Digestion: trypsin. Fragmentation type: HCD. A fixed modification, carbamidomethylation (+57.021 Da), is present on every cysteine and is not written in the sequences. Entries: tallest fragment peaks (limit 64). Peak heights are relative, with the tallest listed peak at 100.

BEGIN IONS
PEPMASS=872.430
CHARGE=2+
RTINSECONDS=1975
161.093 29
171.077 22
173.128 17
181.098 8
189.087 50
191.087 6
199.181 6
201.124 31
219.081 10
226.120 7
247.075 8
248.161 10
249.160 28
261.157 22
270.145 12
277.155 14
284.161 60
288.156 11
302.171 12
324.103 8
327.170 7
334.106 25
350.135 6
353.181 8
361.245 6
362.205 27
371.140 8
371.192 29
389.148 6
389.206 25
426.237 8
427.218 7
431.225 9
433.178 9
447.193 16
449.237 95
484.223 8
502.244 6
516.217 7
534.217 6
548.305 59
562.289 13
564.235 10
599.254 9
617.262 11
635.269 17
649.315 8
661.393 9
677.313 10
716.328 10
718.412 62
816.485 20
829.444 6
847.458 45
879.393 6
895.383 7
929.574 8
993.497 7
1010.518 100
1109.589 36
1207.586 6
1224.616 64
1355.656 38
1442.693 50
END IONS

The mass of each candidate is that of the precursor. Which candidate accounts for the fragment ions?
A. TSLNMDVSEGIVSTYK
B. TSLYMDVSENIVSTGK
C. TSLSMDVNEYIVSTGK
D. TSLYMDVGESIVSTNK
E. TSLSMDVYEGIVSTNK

E, TSLSMDVYEGIVSTNK.

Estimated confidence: 99%
Annotation:
y2 261.157
y3 362.205
y4 449.237
y5 548.305
y6 661.393
y7 718.412
y8 847.458
y9 1010.518
y10 1109.589
y11 1224.616
y12 1355.656
y13 1442.693
b2 189.087
b3 302.171
b4 389.206
b6 635.269
y4-H2O 431.225
y8-H2O 829.444
y9-NH3 993.497
y11-NH3 1207.586
b2-H2O 171.077
b3-H2O 284.161
b4-H2O 371.192
b6-H2O 617.262
b7-H2O 716.328
b8-H2O 879.393
a2 161.093
int(SL-CO) 173.128
int(SM-CO) 191.087
int(SL) 201.124
int(SM) 219.081
int(MD) 247.075
int(SLS-H2O) 270.145
int(SLS) 288.156
int(SMD) 334.106
int(YEG) 350.135
int(SMDV) 433.178
int(LSMD) 447.193